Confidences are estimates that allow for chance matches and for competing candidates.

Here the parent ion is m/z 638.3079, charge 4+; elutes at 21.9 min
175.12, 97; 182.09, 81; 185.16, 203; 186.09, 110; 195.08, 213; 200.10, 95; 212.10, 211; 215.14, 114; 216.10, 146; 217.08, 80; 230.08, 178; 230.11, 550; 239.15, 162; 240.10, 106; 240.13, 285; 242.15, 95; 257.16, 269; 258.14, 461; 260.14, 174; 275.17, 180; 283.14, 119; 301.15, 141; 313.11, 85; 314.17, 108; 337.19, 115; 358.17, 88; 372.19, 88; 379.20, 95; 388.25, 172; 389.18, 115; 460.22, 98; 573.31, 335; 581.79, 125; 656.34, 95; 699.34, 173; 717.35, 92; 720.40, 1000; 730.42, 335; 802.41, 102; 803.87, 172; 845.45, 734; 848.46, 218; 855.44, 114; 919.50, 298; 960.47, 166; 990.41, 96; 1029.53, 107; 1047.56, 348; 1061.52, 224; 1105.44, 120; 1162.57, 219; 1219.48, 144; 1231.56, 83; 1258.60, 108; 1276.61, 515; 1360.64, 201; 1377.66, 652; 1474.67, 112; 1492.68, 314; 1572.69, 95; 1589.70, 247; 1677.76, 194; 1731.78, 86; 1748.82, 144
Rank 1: MKELATQAANDTNTTDDRGEIQK
Confidence: 99%
Other candidates: -
Chemical formula: C102H172N32O42S
Mass error: -0.1 ppm
Intensity explained: 65%
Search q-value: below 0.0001
Source protein: Flagellin (BG04_3376, A0A0B6A9C8)
Residues: 90-112
Species: Priestia megaterium
Neutral mass: 2549.202 Da
Fragment annotation:
- y2, 275.17
- y3, 388.25
- y6, 730.42
- y7, 845.45
- y8, 960.47
- y9, 1061.52
- y10, 1162.57
- y10 2+, 581.79
- y11, 1276.61
- y12, 1377.66
- y13, 1492.68
- y14 2+, 803.87
- y15, 1677.76
- y16, 1748.82
- b2, 260.14
- b3, 389.18
- b5, 573.31
- b7, 802.41
- y2-H2O, 257.16
- y2-NH3, 258.14
- y11-H2O, 1258.60
- y12-NH3, 1360.64
- y13-H2O, 1474.67
- y14-NH3, 1589.70
- y16-NH3, 1731.78
- b6-H2O, 656.34
- b8-H2O, 855.44
- internal AN, 186.09
- internal QA, 200.10
- internal TQ-H2O, 212.10
- internal TN, 216.10
- internal DT, 217.08
- internal ND, 230.08
- internal TQ, 230.11
- internal IQ, 242.15
- internal ATQ-H2O, 283.14
- internal ATQ, 301.15
- internal ELA, 314.17
- internal ATQA, 372.19

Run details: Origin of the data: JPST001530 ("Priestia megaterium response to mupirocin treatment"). Sample organism: Priestia megaterium NBRC 15308 = ATCC 14581. Recorded for this sample: strain: NBRC 15308 (ATCC 14581). Digestion was done with trypsin. Recorded on Q Exactive.